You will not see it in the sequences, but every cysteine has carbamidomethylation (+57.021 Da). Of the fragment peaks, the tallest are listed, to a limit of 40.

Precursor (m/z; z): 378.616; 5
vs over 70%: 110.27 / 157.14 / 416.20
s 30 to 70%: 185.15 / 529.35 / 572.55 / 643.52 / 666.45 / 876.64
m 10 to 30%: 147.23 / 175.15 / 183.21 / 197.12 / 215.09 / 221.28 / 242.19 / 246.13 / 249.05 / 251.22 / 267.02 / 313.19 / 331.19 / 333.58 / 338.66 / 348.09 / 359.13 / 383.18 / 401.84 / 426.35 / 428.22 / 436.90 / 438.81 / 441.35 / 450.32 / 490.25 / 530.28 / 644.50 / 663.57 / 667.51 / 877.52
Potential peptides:
* IALEHGPSAHPLHLGLAR (near certain, 99%)
Modified residues: none | Molecular formula: C85H137N27O22 | Calculated mass: 1888.0431 Da | Intensity explained: 58% | Backbone bonds with an ion: 9 of 17 | Measured neutral mass: 1888.044 Da
Fragment matches: 110.27 = H immonium, 157.14 = a2 or y1-H2O, 175.15 = y1, 185.15 = b2, 246.13 = y2, 338.66 = y9(3+) or b10(3+), 359.13 = y3, 416.20 = y4, 438.81 = b9(2+) or y8(2+), 529.35 = y5, 530.28 = y5+i, 572.55 = b17(3+), 663.57 = y13(2+), 666.45 = y6, 667.51 = y6+i, 876.64 = y8, 877.52 = y8+i

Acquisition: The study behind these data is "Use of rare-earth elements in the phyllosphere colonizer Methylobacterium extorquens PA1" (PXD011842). Source species: Methylorubrum extorquens PA1. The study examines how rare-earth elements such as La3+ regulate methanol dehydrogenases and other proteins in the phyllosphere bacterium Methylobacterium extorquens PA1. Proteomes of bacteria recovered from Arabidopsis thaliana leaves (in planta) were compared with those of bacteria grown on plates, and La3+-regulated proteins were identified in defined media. Conditions of this sample: strain: PA1; material: bacterial cells. Peptides were produced with trypsin as the protease. Note that the data were acquired on Orbitrap Fusion with HCD fragmentation. Low-resolution MS/MS; allow 0.5 m/z on fragment masses.